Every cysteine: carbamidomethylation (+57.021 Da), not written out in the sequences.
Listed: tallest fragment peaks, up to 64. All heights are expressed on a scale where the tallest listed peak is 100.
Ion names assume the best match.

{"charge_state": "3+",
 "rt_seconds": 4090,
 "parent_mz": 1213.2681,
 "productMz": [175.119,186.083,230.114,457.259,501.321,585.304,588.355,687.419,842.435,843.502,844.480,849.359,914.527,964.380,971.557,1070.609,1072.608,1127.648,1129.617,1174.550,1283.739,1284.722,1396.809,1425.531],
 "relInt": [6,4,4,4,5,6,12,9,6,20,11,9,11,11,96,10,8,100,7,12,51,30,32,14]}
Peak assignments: 175.119 is y1 | 501.321 is y4 | 588.355 is y5 | 687.419 is y6 | 843.502 is y8 | 849.359 is b7 | 914.527 is y9 | 964.380 is b8 | 971.557 is y10 | 1127.648 is y12 | 1283.739 is y14 | 1396.809 is y15
Top hit: GQNDTWFDPLSYATSSSGQAQLGVGVGAGVVSNVIR
Match confidence: probable
Mods: none
Elemental formula: C158H245N45O54
Calculated monoisotopic mass: 3636.7809 Da
Precursor mass error: +0.4 ppm
Bond coverage: 12 of 35
Observed mass: 3636.782 Da

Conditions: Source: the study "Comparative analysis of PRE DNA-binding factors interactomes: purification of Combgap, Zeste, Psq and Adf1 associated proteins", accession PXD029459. The sample is from Drosophila melanogaster. Sample conditions: strain: S2 cells; material: nuclear extract; extract: immunoprecipitation eluate. Peptides were generated by digestion with trypsin. What were the spectra measured on? Orbitrap Fusion Lumos.